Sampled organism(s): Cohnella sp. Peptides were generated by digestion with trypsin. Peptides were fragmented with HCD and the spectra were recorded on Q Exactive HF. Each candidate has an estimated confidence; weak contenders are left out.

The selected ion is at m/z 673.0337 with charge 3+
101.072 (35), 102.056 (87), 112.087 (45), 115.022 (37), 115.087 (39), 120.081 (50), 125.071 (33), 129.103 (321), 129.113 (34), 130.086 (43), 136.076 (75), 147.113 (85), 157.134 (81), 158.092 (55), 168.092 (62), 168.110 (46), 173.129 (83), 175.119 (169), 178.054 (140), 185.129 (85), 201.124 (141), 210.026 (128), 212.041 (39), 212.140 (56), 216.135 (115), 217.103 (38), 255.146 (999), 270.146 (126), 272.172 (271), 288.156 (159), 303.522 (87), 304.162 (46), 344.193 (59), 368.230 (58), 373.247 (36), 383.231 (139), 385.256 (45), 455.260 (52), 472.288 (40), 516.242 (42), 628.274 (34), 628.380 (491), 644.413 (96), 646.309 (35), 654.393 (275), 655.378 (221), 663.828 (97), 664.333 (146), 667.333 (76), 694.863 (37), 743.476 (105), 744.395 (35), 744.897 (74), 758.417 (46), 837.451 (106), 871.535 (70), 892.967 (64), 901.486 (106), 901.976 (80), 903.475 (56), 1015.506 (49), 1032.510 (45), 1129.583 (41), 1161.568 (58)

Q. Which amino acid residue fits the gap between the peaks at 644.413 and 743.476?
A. The separation is 99.063, consistent with valine (V) at residue mass 99.068.

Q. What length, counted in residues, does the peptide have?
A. Peptide length = 17 residues.

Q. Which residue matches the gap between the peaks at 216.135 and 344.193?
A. The residue mass of glutamine (Q) is 128.059, which matches the gap of 128.058.

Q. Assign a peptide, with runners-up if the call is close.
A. {"SKQSVVEEQMQVEIVRK": "99%"}

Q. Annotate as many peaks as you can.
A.
- immonium Q, 101.07
- immonium E, 102.06
- immonium R-NH3, 112.09
- y1-H2O, 129.10
- immonium R, 129.11
- y1-NH3, 130.09
- y1, 147.11
- b2, 216.14
- b3, 344.19
- y3-NH3, 385.26
- y5, 644.41
- y11²⁺, 694.86
- y6, 743.48
- y12²⁺, 744.40
- b7, 758.42
- y14²⁺, 837.45
- y7, 871.54
- y15-NH3²⁺, 892.97
- y15²⁺, 901.49
- b9, 1015.51

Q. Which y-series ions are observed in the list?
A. y1, y5, y6, y7, y11, y12, y14 and y15.

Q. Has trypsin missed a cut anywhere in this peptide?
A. Yes, 2: after K2 and R16.